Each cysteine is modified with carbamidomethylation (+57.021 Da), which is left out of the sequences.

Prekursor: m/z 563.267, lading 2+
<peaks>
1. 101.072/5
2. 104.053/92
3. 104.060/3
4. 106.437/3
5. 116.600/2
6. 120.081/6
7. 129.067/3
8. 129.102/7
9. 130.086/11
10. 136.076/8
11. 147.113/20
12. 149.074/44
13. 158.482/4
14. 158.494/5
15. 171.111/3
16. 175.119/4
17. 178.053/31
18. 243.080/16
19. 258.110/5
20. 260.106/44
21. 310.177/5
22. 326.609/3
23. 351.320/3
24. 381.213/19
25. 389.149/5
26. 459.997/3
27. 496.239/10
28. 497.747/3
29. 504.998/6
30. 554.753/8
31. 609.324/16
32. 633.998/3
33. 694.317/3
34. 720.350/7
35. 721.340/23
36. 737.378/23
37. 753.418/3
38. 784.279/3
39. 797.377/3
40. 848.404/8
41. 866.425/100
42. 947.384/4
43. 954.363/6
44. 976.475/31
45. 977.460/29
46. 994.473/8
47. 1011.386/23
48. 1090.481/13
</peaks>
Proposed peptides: {"MQEQLDAYK": "very high"}
PTMs: none
Chemical formula: C48H76N12O17S
Intensity explained: 68%
Cleavages seen: 8 of 8
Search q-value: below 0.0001
Protein: Chemotaxis protein CheA (cheA, P07363)
Residues the ladder does not order: none
Ions assigned:
147.113,y_1+
310.177,y_2+
381.213,y_3+
496.239,y_4+
609.324,y_5+
737.378,y_6+
866.425,y_7+
497.747,y_8++
260.106,b_2+
389.149,b_3+
129.102,y_1-H2O+
130.086,y_1-NH3+
720.350,y_6-NH3+
976.475,y_8-H2O+
977.460,y_8-NH3+
243.080,b_2-NH3+
554.753,p-NH3++
258.110,int QE
101.072,immonium Q
104.053,immonium M
136.076,immonium Y

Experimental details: Species: Escherichia coli. Sample details: strain: chi1488 (minicell-producing); material: minicells (cell poles); extract: anti-GFP pull-down of MS2-GFP-bound RNA, on-bead tryptic digest. Digestion enzyme: trypsin. Instrument = Q Exactive Plus. Multiply charged fragments may be listed at their singly charged m/z, since the data were charge-deconvoluted.